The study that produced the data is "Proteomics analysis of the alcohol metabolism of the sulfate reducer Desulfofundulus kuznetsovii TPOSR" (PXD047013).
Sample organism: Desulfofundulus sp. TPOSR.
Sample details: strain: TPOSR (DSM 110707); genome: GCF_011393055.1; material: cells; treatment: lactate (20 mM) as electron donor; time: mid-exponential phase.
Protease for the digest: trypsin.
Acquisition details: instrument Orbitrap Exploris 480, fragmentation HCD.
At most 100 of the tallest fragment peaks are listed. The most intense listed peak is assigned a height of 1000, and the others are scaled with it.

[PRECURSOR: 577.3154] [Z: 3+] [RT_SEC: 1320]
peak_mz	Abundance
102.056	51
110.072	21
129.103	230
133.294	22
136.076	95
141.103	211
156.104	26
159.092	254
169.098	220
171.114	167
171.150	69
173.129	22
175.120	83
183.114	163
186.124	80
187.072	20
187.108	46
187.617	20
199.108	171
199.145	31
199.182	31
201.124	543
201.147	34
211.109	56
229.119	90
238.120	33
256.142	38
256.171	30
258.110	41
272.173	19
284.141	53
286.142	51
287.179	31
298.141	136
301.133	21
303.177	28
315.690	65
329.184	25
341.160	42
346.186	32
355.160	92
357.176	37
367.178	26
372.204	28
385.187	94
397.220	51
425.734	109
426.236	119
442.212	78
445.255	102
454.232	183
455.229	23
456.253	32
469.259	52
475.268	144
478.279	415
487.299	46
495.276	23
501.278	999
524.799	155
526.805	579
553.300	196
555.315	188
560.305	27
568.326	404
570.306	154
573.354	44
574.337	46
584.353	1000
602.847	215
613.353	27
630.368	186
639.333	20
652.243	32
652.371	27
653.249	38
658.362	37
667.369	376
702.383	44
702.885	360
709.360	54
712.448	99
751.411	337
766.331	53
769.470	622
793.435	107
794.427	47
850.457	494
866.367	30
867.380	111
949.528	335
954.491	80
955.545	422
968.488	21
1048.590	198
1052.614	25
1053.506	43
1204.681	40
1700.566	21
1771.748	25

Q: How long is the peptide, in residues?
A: Residue count: 17.

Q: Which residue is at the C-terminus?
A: The residue is arginine (R).

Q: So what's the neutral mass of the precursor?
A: Evaluating 3 × (m/z − 1.00728) gives 1728.924 Da.

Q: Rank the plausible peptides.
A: EVPAEGVVVGYGKVNGR
ID confidence: almost certain, 99%

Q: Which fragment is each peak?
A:
175.120	y1 +R
346.186	y3 +NG
445.255	y4 +V
573.354	y5 +K
287.179	y5^2+
630.368	y6 +G
315.690	y6^2+
793.435	y7 +Y
397.220	y7^2+
850.457	y8 +G
425.734	y8^2+
949.528	y9 +V
475.268	y9^2+
1048.590	y10 +V
524.799	y10^2+
574.337	y11^2+ +V
1204.681	y12 +G
602.847	y12^2+
667.369	y13^2+ +E
702.885	y14^2+ +A
751.411	y15^2+ +P
501.278	y15^3+
229.119	b2 +EV
613.353	y6-17
658.362	y13-18^2+
211.109	b2-18
102.056	a1
201.124	a2
258.110	int AEG
286.142	int EGV
298.141	int PAE
355.160	int PAEG
357.176	int AEGV
454.232	int PAEGV
553.300	int PAEGVV
136.076	imm. Y
426.236	y8^2+ iso1